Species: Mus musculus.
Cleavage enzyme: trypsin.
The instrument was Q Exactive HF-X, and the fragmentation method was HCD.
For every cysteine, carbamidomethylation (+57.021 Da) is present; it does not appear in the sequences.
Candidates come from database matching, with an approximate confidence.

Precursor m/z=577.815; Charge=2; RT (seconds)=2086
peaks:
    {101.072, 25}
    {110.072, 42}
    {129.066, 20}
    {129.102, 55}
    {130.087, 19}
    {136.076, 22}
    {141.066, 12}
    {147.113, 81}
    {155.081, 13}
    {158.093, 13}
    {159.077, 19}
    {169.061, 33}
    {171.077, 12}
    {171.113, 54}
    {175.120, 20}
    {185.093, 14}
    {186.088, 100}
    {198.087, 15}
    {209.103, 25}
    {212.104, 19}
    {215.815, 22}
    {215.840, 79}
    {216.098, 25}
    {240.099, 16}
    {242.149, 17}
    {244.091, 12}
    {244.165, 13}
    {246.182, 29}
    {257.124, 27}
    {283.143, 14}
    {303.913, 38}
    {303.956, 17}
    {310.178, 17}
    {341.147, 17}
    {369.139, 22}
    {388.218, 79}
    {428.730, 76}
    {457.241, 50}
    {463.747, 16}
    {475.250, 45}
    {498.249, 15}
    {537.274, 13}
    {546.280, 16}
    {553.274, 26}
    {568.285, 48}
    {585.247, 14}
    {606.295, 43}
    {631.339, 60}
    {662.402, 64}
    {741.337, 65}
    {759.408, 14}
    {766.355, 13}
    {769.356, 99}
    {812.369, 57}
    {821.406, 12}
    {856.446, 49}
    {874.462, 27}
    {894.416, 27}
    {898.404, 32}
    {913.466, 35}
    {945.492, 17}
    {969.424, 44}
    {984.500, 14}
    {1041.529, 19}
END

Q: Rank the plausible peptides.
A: LGAGPQGAQEVK, 0.99

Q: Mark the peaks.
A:
y1: 147.113
y2: 246.182
y6: 631.339
y7: 759.408
y8: 856.446
y8^2+: 428.730
y9: 913.466
y9^2+: 457.241
y10: 984.500
y11: 1041.529
b2: 171.113
b3: 242.149
y1-H2O: 129.102
y1-NH3: 130.087
internal-GPQ: 283.143
immonium Q: 101.072
Probable co-eluting peptide: ANAEYMSPSGK/2 at m/z 577.76, with b2 186.088, b3 257.124, y4 388.218, y5 475.250, y6 606.295, y7 769.356